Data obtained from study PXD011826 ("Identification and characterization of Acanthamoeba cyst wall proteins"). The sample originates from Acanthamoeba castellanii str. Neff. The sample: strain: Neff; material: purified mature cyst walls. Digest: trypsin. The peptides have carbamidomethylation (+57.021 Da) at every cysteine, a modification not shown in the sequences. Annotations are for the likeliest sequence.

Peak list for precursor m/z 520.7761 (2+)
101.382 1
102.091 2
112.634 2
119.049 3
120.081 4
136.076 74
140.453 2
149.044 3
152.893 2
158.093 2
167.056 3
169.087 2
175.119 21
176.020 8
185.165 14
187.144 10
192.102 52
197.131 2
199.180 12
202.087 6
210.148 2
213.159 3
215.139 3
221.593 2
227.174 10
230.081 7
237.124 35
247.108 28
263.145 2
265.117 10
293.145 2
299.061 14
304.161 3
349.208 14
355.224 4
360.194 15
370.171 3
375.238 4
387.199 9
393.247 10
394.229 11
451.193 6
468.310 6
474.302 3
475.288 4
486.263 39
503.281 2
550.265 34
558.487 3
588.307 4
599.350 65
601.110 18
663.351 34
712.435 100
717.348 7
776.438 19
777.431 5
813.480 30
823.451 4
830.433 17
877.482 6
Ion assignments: y1+ +R (175.119) | y2+ +E (304.161) | y3+ +M[Oxidation] (451.193) | y4+ +V (550.265) | y5+ +L (663.351) | y6+ +L (776.438) | y7+ +T (877.482) | b2+ +YT (265.117) | y1-NH3+ (158.093) | y3-CH4SO+ (387.199) | y4-CH4SO+ (486.263) | y5-CH4SO+ (599.350) | y6-CH4SO+ (712.435) | y7-CH4SO+ (813.480) | b2-H2O+ (247.108) | b3-H2O+ (360.194) | a2+ (237.124) | Y immonium (136.076)
Top hit: YTLLVM[Oxidation]ER [99%]
Elemental formula: C46H77N11O14S; Precursor error: +0.4 ppm; Matched intensity: 65%; Source protein: Cell wall anchor domain containing protein (ACA1_090200, L8GUW8); Protein positions: 186-193; Organism: Acanthamoeba castellanii; Precursor neutral mass: 1039.538 Da; Order not fixed by the main ion series: none